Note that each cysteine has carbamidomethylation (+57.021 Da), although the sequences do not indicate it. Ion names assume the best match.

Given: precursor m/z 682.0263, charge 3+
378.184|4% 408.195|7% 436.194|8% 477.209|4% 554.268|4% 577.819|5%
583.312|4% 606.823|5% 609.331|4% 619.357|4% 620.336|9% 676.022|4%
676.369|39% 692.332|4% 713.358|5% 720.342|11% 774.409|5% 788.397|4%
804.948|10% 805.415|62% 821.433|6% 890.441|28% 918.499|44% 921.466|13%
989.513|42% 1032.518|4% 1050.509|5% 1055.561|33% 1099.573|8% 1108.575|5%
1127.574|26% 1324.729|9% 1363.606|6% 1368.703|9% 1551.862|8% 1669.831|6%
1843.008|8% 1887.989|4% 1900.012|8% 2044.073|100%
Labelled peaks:
619.357 → y5
676.369 → y6
805.415 → y7
918.499 → y8
1055.561 → y9
577.819 → y10(2+)
1324.729 → y12
1551.862 → y15
804.948 → y16(2+)
1843.008 → y18
1900.012 → y19
436.194 → b5
720.342 → b9
890.441 → b11
989.513 → b12
620.336 → b14(2+)
1368.703 → b15
713.358 → b16(2+)
1669.831 → b18
788.397 → y7-NH3
1108.575 → b13-H2O
408.195 → a5
676.022 → precursor-H2O(3+)
2044.073 → precursor
Putative peptide: SGGPHGAGVLGVHLEGPFISR
Chance of being right: 99%
Modifications: none | Theoretical neutral mass: 2043.0650 Da | Error: -3.9 ppm | Bond coverage: 12 of 20 | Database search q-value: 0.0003 | From protein: N-acetylglucosamine-6-phosphate deacetylase (Amdhd2, Q8JZV7) | Species: Mus musculus | Observed mass: 2043.057 Da | Order not fixed by the main ion series: S1-G2, P4-H5, A7-V9, L10-G11, P17-F18, I19-R21

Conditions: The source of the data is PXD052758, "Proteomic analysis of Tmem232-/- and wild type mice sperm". The sample was taken from Mus musculus. The sample: material: sperm from caudal epididymis; time: 8 weeks old; multiplexed genotypes: Tmem232 knockout and wild type. Proteins were proteolysed with trypsin. MS/MS acquired on timsTOF Pro. The peak lists were processed by MaxQuant, which moves fragments of known charge to their 1+ m/z.